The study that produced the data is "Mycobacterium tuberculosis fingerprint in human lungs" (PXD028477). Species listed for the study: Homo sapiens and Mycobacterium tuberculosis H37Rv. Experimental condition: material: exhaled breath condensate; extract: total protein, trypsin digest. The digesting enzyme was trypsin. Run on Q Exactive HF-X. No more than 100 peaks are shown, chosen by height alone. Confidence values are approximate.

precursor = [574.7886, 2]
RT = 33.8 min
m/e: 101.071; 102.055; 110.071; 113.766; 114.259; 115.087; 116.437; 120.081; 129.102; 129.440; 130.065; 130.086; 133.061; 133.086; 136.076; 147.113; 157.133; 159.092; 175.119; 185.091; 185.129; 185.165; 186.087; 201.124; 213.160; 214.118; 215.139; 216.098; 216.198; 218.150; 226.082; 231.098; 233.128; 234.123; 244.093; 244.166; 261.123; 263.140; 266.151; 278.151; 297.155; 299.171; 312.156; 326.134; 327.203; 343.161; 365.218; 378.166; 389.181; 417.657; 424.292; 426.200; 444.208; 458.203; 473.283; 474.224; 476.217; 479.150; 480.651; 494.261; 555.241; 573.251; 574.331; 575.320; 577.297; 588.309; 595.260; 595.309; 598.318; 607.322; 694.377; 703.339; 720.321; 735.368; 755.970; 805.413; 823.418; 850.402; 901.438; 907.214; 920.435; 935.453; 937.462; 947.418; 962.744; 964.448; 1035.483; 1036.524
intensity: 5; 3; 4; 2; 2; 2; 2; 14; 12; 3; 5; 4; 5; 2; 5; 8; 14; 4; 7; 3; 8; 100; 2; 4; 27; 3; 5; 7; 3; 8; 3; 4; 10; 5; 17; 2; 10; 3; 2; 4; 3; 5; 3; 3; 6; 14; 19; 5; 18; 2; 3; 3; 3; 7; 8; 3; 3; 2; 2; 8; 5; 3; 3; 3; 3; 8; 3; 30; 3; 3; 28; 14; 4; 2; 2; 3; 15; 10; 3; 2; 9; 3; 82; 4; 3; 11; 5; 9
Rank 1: LANFDDANLR [secure, 99%]
Molecular formula: C49H77N15O17; Precursor error: +0.4 ppm; Share of listed intensity explained: 15%; Cleavages seen: 7 of 9; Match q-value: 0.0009
Peak identities:
y6	703.339
imm F	120.081
a2	157.133
y8	964.448
y7	850.402
y4	473.283
y5	588.309
b2	185.129
y1	175.119
b3	299.171
y9	1035.483
y8-17	947.418